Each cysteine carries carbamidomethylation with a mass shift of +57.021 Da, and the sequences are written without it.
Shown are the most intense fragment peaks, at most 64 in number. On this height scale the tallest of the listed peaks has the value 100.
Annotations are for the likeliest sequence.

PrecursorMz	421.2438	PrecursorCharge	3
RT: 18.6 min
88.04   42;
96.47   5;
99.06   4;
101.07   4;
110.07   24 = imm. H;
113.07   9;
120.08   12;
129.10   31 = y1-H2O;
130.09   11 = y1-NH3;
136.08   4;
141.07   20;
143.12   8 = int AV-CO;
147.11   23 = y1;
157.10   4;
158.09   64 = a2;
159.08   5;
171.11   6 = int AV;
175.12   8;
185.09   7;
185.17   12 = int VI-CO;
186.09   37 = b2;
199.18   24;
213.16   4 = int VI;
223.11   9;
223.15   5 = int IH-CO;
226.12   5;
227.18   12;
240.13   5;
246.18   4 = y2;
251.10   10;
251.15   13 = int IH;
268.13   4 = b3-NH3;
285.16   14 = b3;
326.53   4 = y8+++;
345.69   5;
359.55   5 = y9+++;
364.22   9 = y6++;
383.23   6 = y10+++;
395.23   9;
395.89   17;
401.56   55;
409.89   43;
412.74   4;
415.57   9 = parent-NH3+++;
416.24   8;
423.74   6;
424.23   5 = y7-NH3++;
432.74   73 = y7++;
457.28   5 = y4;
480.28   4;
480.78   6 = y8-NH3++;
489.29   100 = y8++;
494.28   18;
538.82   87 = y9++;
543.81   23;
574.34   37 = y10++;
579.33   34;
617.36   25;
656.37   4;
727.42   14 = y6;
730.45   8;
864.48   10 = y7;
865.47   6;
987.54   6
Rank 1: NAVIHNRPNVK, probability 0.99
Mods: none
Elemental formula: C54H92N20O15
Calculated mass: 1260.7051 Da
Intensity explained: 58%
Bond coverage: 8 of 10
Source protein: Pat-2 (WBGene00109467, A0A2A6BBB1)
Species: Pristionchus pacificus
Neutral mass: 1260.710 Da

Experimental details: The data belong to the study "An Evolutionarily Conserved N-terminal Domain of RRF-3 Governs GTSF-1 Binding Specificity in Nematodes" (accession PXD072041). Species in the dataset: Caenorhabditis briggsae and Pristionchus pacificus. Digested with trypsin. The mass spectrometer used was Q Exactive Plus, with HCD as the fragmentation method.